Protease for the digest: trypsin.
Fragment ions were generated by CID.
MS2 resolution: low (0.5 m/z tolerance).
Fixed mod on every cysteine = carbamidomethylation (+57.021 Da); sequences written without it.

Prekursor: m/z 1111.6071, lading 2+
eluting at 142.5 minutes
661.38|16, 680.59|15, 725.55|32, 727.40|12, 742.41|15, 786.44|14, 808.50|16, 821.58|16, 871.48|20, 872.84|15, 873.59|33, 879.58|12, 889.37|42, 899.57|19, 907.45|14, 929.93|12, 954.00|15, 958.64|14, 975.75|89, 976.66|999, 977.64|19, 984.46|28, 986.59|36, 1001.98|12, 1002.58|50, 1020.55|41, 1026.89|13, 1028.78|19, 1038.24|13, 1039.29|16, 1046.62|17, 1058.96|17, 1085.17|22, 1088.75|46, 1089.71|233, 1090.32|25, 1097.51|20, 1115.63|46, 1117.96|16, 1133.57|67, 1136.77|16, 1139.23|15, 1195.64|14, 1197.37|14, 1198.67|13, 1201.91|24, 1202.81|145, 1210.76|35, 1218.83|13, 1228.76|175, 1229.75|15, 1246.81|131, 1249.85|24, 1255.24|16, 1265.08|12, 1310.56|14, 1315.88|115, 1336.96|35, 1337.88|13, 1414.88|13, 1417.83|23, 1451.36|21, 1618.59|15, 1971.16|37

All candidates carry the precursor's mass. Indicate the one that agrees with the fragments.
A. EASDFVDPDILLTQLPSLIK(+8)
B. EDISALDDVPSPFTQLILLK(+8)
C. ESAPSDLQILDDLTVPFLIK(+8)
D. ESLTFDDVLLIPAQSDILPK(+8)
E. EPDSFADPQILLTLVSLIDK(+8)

Candidate D, ESLTFDDVLLIPAQSDILPK(+8). b and y ions matched in the spectrum: 9 for A, 4 for B, 1 for C, 14 for D and 1 for E.

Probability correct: 0.99
Peak identities: b8-H2O (889.37) | y9 (976.66) | y9 M+1 (977.64) | b9-H2O (1002.58) | b9 (1020.55) | y10 (1089.71) | b10-H2O (1115.63) | b10 (1133.57) | y11 (1202.81) | b11-H2O (1228.76) | b11-H2O M+1 (1229.75) | b11 (1246.81) | y12 (1315.88) | b18 (1971.16)